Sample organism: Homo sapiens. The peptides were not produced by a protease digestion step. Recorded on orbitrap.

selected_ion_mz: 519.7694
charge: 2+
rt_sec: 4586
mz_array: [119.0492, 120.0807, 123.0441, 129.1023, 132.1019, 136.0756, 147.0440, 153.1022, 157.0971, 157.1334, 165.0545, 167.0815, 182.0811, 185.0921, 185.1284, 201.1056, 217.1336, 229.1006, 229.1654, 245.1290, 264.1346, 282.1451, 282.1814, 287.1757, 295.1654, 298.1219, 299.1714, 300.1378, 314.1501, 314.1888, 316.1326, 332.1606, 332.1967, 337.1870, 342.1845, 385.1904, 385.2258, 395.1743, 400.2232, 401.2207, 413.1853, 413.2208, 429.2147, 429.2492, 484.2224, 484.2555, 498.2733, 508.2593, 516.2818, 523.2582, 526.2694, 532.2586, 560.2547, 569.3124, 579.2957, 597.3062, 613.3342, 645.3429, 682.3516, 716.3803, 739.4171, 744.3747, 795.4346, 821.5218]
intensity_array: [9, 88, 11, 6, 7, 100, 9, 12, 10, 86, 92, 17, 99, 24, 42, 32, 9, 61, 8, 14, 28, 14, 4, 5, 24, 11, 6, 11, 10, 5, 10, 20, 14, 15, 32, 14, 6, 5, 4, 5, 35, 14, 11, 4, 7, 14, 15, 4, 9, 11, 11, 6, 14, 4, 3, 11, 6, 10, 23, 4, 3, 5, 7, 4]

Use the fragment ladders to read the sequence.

Precursor at m/z 519.7694 and 2+, hence neutral mass 1037.524 Da.

The y-ion series, read from the C-terminus, with a start of 19.018 (water plus a proton):
y1 182.0811: +163.0633 = Y
y2 295.1654: +113.0843 = L/I
y4 523.2582: +228.0928 = tentatively D + L/I, or E + V, or M + P, or N + N, order unknown
What remains between the final y ion and the whole peptide (MH+)? 515.27 = an unread stretch

b ladder as read from the N-terminus, with a proton (1.007) as the base:
b2 185.1284: +184.1211 = tentatively A + L/I, order unknown
b3 332.1967: +147.0683 = F
b4 429.2492: +97.0525 = P
b5 516.2818: +87.0326 = S
b6 613.3342: +97.0524 = P
b7 744.3747: +131.0405 = M
Beyond the last b ion, up to the whole peptide (MH+, less water): 276.15 = tentatively L/I + Y, order unknown

So far the sequence reads [184.1211]FPSPMLY, with masses in place of the unread parts. Mass does not tell L from I, so L stands for either.

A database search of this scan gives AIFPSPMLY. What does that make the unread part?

184.1211 = AI (calculated 184.121)
Peptide mass: 1037.526 Da (calculated).

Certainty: 0.99
Ions assigned:
  120.0807 F immonium
  136.0756 Y immonium
  157.0971 PS-CO internal
  157.1334 a2
  167.0815 PS-H2O internal
  182.0811 y1
  185.0921 PS internal
  185.1284 b2
  201.1056 PM-CO internal
  217.1336 FP-CO internal
  229.1006 PM internal
  245.1290 FP internal
  264.1346 PSP-H2O internal
  282.1451 PSP internal
  295.1654 y2
  298.1219 SPM-H2O internal
  314.1501 FPS-H2O internal
  314.1888 b3-H2O
  316.1326 SPM internal
  332.1606 FPS internal
  332.1967 b3
  342.1845 PML internal
  413.1853 PSPM internal
  429.2147 FPSP internal
  429.2492 b4
  498.2733 b5-H2O
  516.2818 b5
  523.2582 y4
  526.2694 PSPML internal
  613.3342 b6
  716.3803 a7
  744.3747 b7